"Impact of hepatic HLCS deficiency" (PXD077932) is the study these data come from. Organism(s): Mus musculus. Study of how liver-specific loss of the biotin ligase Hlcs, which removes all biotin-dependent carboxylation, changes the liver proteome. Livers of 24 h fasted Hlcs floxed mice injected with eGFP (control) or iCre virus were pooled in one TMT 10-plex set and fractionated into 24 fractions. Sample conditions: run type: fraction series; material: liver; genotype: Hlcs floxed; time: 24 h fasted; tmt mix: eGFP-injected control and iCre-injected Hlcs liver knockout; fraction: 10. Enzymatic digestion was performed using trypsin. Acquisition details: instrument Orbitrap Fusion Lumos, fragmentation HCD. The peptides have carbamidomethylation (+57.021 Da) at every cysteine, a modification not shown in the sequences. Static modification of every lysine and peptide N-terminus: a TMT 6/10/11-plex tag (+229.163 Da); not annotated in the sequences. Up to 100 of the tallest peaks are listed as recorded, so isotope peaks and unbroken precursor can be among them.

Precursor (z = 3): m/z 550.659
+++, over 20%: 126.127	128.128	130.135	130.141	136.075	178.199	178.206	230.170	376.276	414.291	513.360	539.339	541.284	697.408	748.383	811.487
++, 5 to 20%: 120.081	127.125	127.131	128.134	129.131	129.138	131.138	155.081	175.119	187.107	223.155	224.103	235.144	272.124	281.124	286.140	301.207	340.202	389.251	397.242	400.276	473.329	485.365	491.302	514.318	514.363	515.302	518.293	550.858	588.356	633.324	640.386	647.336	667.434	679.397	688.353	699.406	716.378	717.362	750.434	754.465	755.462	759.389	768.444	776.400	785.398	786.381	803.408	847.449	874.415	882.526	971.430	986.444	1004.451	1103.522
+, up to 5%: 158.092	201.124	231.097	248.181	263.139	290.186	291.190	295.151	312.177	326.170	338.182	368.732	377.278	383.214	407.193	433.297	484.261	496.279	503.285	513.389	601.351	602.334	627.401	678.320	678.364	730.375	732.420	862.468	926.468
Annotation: y1 +K 376.276; y2 +Y 539.339; y3 +T 640.386; y4 +G 697.408; y5 +A 768.444; b1 +A 301.207; b2 +L 414.291; b3 +V 513.360; b5 +PG 667.434; b6 +S 754.465; b7 +G 811.487; b8 +A 882.526; y4-18 679.397; y4-18^2 340.202; y5-18 750.434; a3 485.365; Imm-Y 136.075; cleaved tag 230.170; reporter ion 126.127; reporter ion 127.125; reporter ion 127.131; reporter ion 128.128; reporter ion 128.134; reporter ion 129.131; reporter ion 129.138; reporter ion 130.135; reporter ion 130.141; reporter ion 131.138; y1+i 377.278; b3+i 514.363
Interpretation: ALVPGSGAAGTYK
Reliability: firm
Formula: C69[13C]8H126N16[15N]2O21; Theoretical neutral mass: 1648.9554 Da; Matched intensity: 48%; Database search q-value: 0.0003; Taxon: Mus musculus; Residues the ladder does not order: P4-G5